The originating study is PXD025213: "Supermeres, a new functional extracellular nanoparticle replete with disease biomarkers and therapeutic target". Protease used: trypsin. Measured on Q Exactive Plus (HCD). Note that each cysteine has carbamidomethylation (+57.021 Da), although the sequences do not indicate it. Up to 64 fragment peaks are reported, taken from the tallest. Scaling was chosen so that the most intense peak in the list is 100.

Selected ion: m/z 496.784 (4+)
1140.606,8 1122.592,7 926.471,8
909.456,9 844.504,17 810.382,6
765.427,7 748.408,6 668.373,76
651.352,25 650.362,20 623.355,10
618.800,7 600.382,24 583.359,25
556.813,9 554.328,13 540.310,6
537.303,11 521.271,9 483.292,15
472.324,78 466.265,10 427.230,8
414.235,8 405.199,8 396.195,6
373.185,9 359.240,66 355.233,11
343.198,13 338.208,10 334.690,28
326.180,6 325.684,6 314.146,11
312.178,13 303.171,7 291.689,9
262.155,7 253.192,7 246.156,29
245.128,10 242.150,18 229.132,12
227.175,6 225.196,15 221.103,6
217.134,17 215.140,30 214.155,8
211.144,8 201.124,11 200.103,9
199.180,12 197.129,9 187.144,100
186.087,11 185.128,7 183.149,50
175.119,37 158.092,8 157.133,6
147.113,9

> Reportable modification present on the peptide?
Negative.

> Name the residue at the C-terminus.
Arginine [R].

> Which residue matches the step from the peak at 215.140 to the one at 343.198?
Gap of 128.058 observed, consistent with residue mass 128.059 for glutamine (Q).

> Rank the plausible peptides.
1. TLQALEFHTVPFQLLAR: 99%

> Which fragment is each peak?
187.144: a2+ | 472.324: y4+ | 359.240: y3+ | 175.119: y1+ | 215.140: b2+ | 246.156: y2+ | 583.359: y5-NH3+ | 600.382: y5+ | 242.150: int LQ | 217.134: int PF-CO | 844.504: y7+ | 343.198: b3+ | 229.132: y2-NH3+ | 199.180: int LL-CO | 201.124: int TV | 355.233: int QLL | 245.128: int PF | 373.185: int PFQ | 197.129: b2-H2O+ | 200.103: int QA | 521.271: b9++ | 158.092: y1-NH3+ | 414.235: b4+ | 1140.606: b10+ | 214.155: int LQ-CO | 1122.592: b10-H2O+ | 185.128: int AL | 157.133: int AL-CO | 227.175: int LL

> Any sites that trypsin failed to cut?
No.

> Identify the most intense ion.
The identity of the m/z 187.144 peak is a2+: the first 2 residues (TL), charge 1+, minus CO.

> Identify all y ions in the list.
y1, y2, y3, y4, y5 and y7.